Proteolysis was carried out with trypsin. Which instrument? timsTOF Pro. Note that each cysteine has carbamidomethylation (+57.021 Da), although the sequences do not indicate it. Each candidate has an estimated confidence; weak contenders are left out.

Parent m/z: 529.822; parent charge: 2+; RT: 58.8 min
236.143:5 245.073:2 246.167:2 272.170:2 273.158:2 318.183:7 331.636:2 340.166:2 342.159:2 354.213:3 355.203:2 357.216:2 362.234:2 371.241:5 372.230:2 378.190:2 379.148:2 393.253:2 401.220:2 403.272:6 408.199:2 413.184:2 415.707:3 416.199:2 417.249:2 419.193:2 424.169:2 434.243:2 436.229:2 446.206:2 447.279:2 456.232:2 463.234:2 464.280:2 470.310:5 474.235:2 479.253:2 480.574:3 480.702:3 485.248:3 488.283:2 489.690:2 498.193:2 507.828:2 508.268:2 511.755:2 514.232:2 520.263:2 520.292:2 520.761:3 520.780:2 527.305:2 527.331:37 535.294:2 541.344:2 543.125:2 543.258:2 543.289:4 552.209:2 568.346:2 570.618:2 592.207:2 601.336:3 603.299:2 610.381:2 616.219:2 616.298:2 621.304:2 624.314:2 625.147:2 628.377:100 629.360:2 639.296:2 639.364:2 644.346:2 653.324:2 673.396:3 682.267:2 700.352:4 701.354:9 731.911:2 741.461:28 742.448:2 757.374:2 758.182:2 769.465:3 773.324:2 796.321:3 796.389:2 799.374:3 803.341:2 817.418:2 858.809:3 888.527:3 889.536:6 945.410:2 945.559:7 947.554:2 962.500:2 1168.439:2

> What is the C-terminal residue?
R, that is, arginine.

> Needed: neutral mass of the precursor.
Evaluating 2 × (m/z − 1.00728) gives 1057.629 Da.

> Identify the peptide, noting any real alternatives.
LGFITGVVPR
Probability: 99%
Competing matches: n/a

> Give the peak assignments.
y2: 272.170
y3: 371.241
y4: 470.310
y5: 527.331
y6: 628.377
y7: 741.461
y8: 888.527
y9: 945.559
b3: 318.183
y3-NH3: 354.213
y7-H2O(2+): 362.234
y9-H2O(2+): 464.280
b8-H2O: 769.465
int TGVV: 357.216

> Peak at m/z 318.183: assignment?
You are looking at b3 at m/z 318.183, which corresponds to the first 3 residues (LGF), charge 1+.

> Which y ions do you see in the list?
y2, y3, y4, y5, y6, y7, y8 and y9.